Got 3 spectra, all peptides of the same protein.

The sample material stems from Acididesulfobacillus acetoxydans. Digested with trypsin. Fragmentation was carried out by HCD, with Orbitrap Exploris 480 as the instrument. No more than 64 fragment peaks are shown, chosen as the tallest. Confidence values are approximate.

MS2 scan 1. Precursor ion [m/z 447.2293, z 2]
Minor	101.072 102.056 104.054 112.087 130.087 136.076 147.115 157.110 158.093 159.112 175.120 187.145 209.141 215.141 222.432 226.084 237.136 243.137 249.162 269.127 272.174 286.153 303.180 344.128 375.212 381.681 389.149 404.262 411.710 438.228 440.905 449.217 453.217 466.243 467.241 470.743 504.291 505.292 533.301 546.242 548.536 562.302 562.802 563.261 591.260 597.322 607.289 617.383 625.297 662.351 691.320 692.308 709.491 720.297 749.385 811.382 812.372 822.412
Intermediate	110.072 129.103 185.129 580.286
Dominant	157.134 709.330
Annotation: 175.120 [y_1] | 303.180 [y_2] | 466.243 [y_3] | 580.286 [y_4] | 709.330 [y_5] | 822.412 [y_6] | 411.710 [y_6(2+)] | 185.129 [b_2] | 157.110 [y_1-H2O] | 158.093 [y_1-NH3] | 286.153 [y_2-NH3] | 449.217 [y_3-NH3] | 563.261 [y_4-NH3] | 691.320 [y_5-H2O] | 692.308 [y_5-NH3] | 157.134 [a_2] | 438.228 [p-H2O(2+)] | 215.141 [int. IE-CO] | 243.137 [int. IE] | 101.072 [immonium Q] | 102.056 [immonium E] | 112.087 [immonium R-NH3] | 136.076 [immonium Y]
Possible sequences:
- AIENYQR - 0.99

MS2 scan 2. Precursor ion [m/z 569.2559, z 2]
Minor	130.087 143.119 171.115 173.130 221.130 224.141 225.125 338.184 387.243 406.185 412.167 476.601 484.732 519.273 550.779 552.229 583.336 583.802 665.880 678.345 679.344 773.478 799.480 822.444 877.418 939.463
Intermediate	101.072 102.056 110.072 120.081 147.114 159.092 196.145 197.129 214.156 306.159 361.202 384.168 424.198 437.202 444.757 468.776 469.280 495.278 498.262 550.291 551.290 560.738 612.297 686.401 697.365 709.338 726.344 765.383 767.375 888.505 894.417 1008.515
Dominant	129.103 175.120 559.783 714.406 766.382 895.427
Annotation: 175.120 [y_1] | 361.202 [y_2] | 498.262 [y_3] | 612.297 [y_4] | 726.344 [y_5] | 412.167 [b_4] | 384.168 [a_4] | 560.738 [p-NH3(2+)] | 101.072 [immonium Q] | 110.072 [immonium H] | 159.092 [immonium W]
Possible sequences:
- (-17.03)-QGGWNNHWR - 0.99
Probable co-eluting peptide: QLESQLMMR [z=2] - 306.159 [y_2] | 437.202 [y_3] | 550.291 [y_4] | 678.345 [y_5] | 765.383 [y_6] | 894.417 [y_7]

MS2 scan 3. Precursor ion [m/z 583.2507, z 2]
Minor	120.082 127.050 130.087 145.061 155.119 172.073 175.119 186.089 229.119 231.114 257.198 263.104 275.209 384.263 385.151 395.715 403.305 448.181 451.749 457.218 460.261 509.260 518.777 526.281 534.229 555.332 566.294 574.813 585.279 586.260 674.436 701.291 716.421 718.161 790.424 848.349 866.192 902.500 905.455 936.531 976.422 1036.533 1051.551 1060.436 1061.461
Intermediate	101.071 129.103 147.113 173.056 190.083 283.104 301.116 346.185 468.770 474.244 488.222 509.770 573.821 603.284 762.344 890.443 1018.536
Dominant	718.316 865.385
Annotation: 175.119 [y_1] | 346.185 [y_3] | 474.244 [y_4] | 603.284 [y_5] | 718.316 [y_6] | 865.385 [y_7] | 173.056 [b_2] | 301.116 [b_3] | 448.181 [b_4] | 457.218 [y_4-NH3] | 585.279 [y_5-H2O] | 586.260 [y_5-NH3] | 701.291 [y_6-NH3] | 976.422 [y_8-NH3] | 488.222 [y_8-H2O(2+)] | 283.104 [b_3-H2O] | 145.061 [a_2] | 172.073 [int. GN] | 186.089 [int. GQ] | 263.104 [int. FD] | 101.071 [immonium Q] | 120.082 [immonium F]
Possible sequences:
- DGQFDEQGNR - 0.99

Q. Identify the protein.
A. D21 class N6 adenine-specific DNA methyltransferase signature (DEACI_1510, A0A8S0XW80).

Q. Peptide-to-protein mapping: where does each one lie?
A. DGQFDEQGNR (156-165), QGGWNNHWR (279-287), AIENYQR (318-324).

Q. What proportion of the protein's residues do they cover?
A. 4%, that is 26 of 631 residues.